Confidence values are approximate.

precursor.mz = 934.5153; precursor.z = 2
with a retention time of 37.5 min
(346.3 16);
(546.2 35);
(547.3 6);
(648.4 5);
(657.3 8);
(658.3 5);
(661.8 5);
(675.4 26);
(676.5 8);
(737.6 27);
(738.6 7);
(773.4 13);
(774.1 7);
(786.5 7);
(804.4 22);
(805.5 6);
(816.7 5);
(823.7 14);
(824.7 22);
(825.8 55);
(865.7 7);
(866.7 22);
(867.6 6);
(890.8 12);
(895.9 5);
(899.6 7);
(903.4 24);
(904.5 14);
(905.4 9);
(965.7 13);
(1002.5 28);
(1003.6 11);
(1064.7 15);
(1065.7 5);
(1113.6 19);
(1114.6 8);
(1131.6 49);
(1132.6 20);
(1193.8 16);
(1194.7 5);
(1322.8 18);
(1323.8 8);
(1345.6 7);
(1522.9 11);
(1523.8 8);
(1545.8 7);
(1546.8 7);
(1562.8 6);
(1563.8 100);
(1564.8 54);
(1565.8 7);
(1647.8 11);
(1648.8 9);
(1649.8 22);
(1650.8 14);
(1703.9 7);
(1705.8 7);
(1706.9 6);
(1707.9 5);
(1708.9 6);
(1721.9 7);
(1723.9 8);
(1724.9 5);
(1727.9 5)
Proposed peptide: (itraq8)-K(itraq8)EVVEEAENGR - confident, 99%
Modified residues: an iTRAQ 8-plex tag on the N-terminus and an iTRAQ 8-plex tag on K1
Monoisotopic mass: 1867.0261 Da
Precursor mass error: -5.4 ppm
Share of listed intensity explained: 50%
Bonds covered: 7 of 10
Neutral mass: 1867.016 Da
Order taken from the database: A7-E8, N9-R11
Assigned peaks: 346.3 (y3), 546.2 (y5), 547.3 (y5 iso1), 657.3 (y6-H2O), 675.4 (y6), 676.5 (y6 iso1), 737.6 (b1), 738.6 (b1 iso1), 786.5 (y7-H2O), 804.4 (y7), 805.5 (y7 iso1), 866.7 (b2), 867.6 (b2 iso1), 903.4 (y8), 904.5 (y8 iso1), 965.7 (b3), 1002.5 (y9), 1003.6 (y9 iso1), 1064.7 (b4), 1065.7 (b4 iso1), 1113.6 (y10-H2O), 1114.6 (y10-H2O iso1), 1131.6 (y10), 1132.6 (y10 iso1), 1193.8 (b5), 1194.7 (b5 iso1), 1322.8 (b6), 1323.8 (b6 iso1), 1522.9 (b8), 1523.8 (b8 iso1)

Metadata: The sample was prepared from Rattus rattus. Experimental condition: material: INS-1E insulinoma cells; strain: INS-1E. For digestion, trypsin was used. The instrument in this experiment was LTQ Orbitrap Velos; ions were fragmented by CID. Expect fragment mass errors of up to 0.5 m/z.